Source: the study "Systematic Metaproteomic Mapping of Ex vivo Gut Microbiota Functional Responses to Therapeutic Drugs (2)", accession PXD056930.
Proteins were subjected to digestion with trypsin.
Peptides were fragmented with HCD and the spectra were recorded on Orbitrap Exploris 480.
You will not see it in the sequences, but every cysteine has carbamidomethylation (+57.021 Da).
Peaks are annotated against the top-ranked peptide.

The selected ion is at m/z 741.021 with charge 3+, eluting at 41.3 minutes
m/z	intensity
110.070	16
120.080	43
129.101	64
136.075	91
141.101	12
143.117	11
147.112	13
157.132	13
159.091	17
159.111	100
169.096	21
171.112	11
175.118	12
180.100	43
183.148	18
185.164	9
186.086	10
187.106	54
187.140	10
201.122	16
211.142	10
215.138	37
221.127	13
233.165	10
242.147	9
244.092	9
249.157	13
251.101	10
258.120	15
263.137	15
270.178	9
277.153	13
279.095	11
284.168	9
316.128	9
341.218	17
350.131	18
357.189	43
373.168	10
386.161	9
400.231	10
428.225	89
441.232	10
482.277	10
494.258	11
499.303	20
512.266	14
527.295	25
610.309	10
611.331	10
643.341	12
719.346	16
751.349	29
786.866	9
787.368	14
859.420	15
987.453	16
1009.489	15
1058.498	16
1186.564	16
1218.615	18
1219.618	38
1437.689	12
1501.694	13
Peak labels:
- y1 +K, 147.11
- y2 +H, 284.17
- y6, 859.42
- y8 +AQ, 1058.50
- y10 +GA, 1186.56
- y13 +PAM[Oxidation], 1501.69
- y13(2+), 751.35
- y14(2+) +A, 786.87
- b2 +SV, 187.11
- b4 +AD, 373.17
- y1-H2O, 129.10
- y13-CH4SO, 1437.69
- y13-CH4SO(2+), 719.35
- b2-H2O, 169.10
- a2, 159.11
- int(PAM[Oxidation]), 316.13
- int(ADY), 350.13
- Imm-H, 110.07
- Imm-F, 120.08
- Imm-Y, 136.08
- Imm-W, 159.09
- y14(2+) iso1, 787.37
Putative IDs:
  SVADYLAPAM[Oxidation]GAAQWQNFHK, probability 90%
Intensity explained: 46%
Bond coverage: 9 of 19
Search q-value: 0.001
Residues the ladder does not order: S1-V2, A3-D4, Y5-L6, P8-M10, G11-A12, A13-Q14, W15-F18